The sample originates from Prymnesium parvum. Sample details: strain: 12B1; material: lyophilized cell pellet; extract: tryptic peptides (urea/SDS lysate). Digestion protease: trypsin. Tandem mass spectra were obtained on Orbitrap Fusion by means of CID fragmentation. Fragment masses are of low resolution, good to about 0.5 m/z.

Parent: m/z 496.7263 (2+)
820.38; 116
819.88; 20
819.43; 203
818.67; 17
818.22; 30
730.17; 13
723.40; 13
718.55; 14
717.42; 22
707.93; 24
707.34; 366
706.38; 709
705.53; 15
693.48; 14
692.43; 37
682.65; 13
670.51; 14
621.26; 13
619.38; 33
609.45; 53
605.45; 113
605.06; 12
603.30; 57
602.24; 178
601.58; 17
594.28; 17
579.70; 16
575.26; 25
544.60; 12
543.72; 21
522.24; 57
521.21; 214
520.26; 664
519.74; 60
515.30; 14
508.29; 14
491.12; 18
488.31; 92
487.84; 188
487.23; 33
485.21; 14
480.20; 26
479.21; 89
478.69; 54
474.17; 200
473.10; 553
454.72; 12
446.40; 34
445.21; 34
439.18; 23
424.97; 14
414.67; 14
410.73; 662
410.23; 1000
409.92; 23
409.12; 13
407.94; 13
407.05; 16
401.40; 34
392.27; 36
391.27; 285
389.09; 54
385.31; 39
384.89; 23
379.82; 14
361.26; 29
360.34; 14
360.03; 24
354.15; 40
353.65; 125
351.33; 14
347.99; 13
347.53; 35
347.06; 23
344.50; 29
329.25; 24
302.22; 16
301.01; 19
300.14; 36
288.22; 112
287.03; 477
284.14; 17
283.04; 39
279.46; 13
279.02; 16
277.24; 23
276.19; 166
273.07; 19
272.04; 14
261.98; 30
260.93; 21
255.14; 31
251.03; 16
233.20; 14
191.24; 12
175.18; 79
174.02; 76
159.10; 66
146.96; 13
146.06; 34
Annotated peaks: {"y1": 175.18, "y2": 276.19, "y3": 391.27, "y4": 520.26, "y5": 706.38, "y5++": 353.65, "y6": 819.43, "y6++": 410.23, "b1": 174.02, "b2": 287.03, "b3": 473.10, "b4": 602.24, "b5": 717.42, "a1": 146.06, "a3": 445.21, "precursor-H2O++": 487.84, "imm. W": 159.10, "y3 isotope": 392.27, "b3 isotope": 474.17, "y4 isotope": 521.21, "b4 isotope": 603.30, "y5 isotope": 707.34}
Best match: [+42.0106]-MLWEDTR
P(correct): 99%
Modifications: acetylation on the N-terminus; Calculated monoisotopic mass: 991.4433 Da; Precursor error: -5.3 ppm; Intensity explained: 67%; Source protein: Cellulase (AB1Y20_019699, A0AB34JRP6); Protein's organism: Prymnesium parvum